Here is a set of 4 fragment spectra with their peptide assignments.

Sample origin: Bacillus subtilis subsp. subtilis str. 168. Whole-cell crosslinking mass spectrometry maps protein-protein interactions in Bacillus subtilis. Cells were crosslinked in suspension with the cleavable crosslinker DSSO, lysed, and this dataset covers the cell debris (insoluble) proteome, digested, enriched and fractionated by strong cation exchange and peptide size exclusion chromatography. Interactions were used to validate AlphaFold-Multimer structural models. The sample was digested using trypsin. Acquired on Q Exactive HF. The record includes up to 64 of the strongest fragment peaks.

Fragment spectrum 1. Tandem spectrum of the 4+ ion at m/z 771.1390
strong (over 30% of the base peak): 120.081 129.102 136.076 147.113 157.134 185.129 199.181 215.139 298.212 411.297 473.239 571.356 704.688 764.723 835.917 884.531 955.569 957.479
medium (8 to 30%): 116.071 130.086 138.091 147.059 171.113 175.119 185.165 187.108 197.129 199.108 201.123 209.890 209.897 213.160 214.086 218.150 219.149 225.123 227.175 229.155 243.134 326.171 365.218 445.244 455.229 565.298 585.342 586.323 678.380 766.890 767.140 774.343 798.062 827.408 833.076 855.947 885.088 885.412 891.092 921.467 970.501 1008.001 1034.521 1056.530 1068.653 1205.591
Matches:
#1 AILIC[+71.0371]SPSNPTGSVYSKEELNEIAEFAK, very likely
Matched peaks: Imm-F (120.08), b2 (185.13), b3 (298.21), int. EL-CO (215.14), a2 (157.13), y1-H2O (129.10), y17^2 (957.48), y1 (147.11), int. IL-CO (199.18), y19^3 (704.69), y14^2 (835.92), b4 (411.30), Imm-Y (136.08), p-NH3^4 (766.89), y1-NH3 (130.09), y19^2 (1056.53), y5 (565.30), int. EL (243.13), int. IL (227.18), b9 (970.50), int. PT-CO (171.11), y24^3 (891.09), y14-NH3^2 (827.41), y2-NH3 (201.12), y8 (921.47), int. SV (187.11), int. PT (199.11), y6 (678.38), y18^2 (1008.00), y3 (365.22), int. EL-H2O (225.12), p-NH3^4+i (767.14), y2 (218.15), y23^3 (833.08), b5 (585.34), y22^2 (1205.59)

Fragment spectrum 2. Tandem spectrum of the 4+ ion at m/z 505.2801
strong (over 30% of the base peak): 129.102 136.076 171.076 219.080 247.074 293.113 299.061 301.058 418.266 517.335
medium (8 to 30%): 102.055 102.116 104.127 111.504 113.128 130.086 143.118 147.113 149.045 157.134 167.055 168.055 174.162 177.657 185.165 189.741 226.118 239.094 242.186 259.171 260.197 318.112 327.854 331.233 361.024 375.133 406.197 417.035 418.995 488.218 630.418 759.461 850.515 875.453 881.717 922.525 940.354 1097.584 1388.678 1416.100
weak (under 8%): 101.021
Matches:
#1 DMAGLLKPQAAYELVSALK, near certain
Molecular formula: C91H152N22O27S
Matched peaks: y1-H2O (129.10), Imm-Y (136.08), a2 (219.08), y5 (517.34), y4 (418.27), int. YE (293.11), b2 (247.07), y1 (147.11), Imm-E (102.06), int. YEL (406.20), int. PQ (226.12), y6 (630.42), y2 (260.20), b4 (375.13), b3 (318.11), b5 (488.22), y7 (759.46), b13 (1388.68), y5^2 (259.17), y3 (331.23), y8 (922.53), y1-NH3 (130.09), y2-H2O (242.19)

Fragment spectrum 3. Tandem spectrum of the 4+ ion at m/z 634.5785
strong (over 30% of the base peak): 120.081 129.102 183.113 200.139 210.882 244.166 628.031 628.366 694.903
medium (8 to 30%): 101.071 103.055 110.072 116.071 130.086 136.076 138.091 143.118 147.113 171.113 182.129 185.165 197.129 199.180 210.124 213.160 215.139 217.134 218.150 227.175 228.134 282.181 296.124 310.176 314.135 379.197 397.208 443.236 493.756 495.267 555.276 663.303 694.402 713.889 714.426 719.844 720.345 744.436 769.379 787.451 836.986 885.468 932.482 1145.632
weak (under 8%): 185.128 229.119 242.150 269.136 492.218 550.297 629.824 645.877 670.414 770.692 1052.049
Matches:
#1 LINSETNLLVLDEPTNHLDADAK, very likely
Molecular formula: C109H179N29O40
Matched peaks: y1-H2O (129.10), y2-H2O (200.14), y1 (147.11), a2 (199.18), y7 (769.38), y2 (218.15), y12^2 (663.30), y1-NH3 (130.09), Imm-H (110.07), b2 (227.18), y13^2 (719.84), b8 (885.47)

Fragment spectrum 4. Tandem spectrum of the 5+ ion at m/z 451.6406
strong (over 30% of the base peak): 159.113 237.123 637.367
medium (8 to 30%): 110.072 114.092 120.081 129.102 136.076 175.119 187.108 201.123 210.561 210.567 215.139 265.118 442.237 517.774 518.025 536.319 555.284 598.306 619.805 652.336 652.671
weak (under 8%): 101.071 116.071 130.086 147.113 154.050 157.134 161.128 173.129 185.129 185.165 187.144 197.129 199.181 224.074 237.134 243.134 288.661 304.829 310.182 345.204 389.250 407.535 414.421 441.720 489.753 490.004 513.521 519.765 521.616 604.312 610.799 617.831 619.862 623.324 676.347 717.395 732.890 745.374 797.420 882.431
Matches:
#1 SVISM[Oxidation]KQLLEAGVHFGHQTR, near certain
Molecular formula: C98H160N30O29S
Matched peaks: a2 (159.11), b2 (187.11), Imm-H (110.07), y10^2 (555.28), y11^2 (619.81), Imm-F (120.08), y17^3+i (652.67), y5 (598.31), y1 (175.12), y17^3 (652.34), y7^2 (441.72), y6 (745.37), y9^2 (519.77), y12^2 (676.35), y7 (882.43), y11-H2O^2 (610.80), y18^5 (414.42), y13^2 (732.89), Imm-Q (101.07), y16^3 (623.32)